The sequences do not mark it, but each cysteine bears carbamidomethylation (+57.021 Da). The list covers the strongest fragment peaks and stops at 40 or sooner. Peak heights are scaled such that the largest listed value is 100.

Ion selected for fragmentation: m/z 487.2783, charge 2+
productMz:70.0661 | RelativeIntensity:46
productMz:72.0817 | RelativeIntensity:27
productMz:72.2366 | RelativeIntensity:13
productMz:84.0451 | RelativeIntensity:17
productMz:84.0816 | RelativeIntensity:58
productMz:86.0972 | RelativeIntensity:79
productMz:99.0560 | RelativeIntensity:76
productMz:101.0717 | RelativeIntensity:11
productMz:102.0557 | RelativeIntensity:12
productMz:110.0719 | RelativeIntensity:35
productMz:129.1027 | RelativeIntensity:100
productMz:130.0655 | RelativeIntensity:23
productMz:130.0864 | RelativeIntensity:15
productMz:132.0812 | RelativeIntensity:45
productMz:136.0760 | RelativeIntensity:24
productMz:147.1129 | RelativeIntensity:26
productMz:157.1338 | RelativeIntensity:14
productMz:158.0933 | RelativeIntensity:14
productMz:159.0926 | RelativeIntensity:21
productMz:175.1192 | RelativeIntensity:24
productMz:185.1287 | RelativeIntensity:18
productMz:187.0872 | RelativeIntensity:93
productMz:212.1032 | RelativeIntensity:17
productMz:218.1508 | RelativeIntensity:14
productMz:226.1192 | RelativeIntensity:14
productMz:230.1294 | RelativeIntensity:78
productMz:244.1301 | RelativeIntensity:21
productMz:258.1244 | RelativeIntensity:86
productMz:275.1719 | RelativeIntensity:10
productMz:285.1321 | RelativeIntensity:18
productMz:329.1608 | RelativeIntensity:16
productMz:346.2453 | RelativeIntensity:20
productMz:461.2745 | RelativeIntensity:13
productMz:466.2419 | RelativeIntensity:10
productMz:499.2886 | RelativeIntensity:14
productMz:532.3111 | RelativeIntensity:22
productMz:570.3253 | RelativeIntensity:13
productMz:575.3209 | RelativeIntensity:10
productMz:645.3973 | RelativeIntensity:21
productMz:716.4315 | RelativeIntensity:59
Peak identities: 84.0816 = K-NH3 immonium, 86.0972 = L/I immonium, 129.1027 = y1-H2O, 130.0864 = y1-NH3, 147.1129 = y1, 159.0926 = W immonium, 218.1508 = y2, 230.1294 = a2, 258.1244 = b2, 329.1608 = b3, 346.2453 = y3, 461.2745 = y4, 532.3111 = y5, 645.3973 = y6, 716.4315 = y7
First choice: AWALADKAK 0.99
Mods: none; Chemical formula: C45H72N12O12; Calculated monoisotopic mass: 972.5393 Da; Explained intensity: 50%; Protein: Serine-glyoxylate transaminase (sgaA, A0A0K2GGS4); Taxon: Nitrospira moscoviensis; Observed mass: 972.542 Da; Order not shown by the fragments: A1-W2

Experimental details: Origin (species): Nitrospira moscoviensis. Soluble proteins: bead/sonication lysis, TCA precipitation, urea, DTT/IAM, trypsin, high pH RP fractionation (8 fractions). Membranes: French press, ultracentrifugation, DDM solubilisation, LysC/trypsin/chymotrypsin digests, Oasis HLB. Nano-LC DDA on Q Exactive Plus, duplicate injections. Conditions of this sample: strain: M-1; genome: NZ_CP011801.1; material: cells; medium: NOB mineral salts medium with nitrite; setting: membrane bioreactor, steady state; extract: membrane protein fraction (DDM solubilised). Protein digestion was performed with trypsin.